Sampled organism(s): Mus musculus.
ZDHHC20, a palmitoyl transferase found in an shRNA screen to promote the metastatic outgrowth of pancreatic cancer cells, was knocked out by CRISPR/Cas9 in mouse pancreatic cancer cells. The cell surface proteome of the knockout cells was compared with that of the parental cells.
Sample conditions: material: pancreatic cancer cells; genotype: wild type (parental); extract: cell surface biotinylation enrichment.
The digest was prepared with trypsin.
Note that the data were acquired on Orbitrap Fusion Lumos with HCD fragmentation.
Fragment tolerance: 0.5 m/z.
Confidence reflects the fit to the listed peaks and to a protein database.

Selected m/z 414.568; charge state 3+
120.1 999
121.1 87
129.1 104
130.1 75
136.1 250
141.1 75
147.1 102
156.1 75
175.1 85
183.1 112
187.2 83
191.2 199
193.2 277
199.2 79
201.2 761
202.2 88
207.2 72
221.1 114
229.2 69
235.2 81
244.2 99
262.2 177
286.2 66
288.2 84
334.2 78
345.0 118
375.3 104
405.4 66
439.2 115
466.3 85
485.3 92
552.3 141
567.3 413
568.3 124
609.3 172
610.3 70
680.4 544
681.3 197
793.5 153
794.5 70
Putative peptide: DLGYIITYRK
ID confidence: 99%
PTMs: none
Molecular formula: C58H92N14O16
Calculated monoisotopic mass: 1240.6816 Da
Bond coverage: 6 of 9
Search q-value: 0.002
From protein: Tissue factor (F3, P20352)
Location: 182-191
Fragment assignments:
147.1 → y1 +K
466.3 → y3 +YR
567.3 → y4 +T
680.4 → y5 +I
793.5 → y6 +I
229.2 → b2 +DL
129.1 → y1-18
201.2 → a2
136.1 → imm(Y)
568.3 → y4 13C
681.3 → y5 13C
794.5 → y6 13C